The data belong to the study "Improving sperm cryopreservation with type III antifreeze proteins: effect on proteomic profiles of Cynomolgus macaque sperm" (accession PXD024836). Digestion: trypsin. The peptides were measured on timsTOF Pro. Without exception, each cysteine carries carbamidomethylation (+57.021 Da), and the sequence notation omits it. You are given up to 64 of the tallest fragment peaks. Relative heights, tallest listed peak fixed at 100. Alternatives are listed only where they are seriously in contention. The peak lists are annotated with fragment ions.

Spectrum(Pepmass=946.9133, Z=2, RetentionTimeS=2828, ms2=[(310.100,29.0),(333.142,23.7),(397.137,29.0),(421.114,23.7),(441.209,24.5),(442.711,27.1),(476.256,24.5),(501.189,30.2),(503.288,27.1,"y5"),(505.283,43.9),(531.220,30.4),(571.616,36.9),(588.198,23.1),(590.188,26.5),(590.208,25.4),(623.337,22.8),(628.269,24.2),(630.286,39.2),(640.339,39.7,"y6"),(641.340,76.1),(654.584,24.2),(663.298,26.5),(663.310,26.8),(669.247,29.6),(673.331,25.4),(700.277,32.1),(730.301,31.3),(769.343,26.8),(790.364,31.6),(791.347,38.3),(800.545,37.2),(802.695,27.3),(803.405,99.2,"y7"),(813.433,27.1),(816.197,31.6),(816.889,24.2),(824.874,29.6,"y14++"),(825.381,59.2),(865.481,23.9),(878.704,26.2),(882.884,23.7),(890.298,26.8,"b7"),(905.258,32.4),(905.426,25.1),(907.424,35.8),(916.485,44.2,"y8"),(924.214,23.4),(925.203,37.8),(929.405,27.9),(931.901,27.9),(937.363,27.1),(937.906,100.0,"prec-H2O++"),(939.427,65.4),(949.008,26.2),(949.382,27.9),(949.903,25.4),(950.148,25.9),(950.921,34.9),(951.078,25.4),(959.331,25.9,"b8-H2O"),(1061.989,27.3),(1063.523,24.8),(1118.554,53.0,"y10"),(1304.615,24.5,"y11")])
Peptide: EDSEQWDSIYHALGSR (0.90)
Modified residues: none; Backbone bonds with an ion: 8 of 15; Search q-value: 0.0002; Observed mass: 1891.812 Da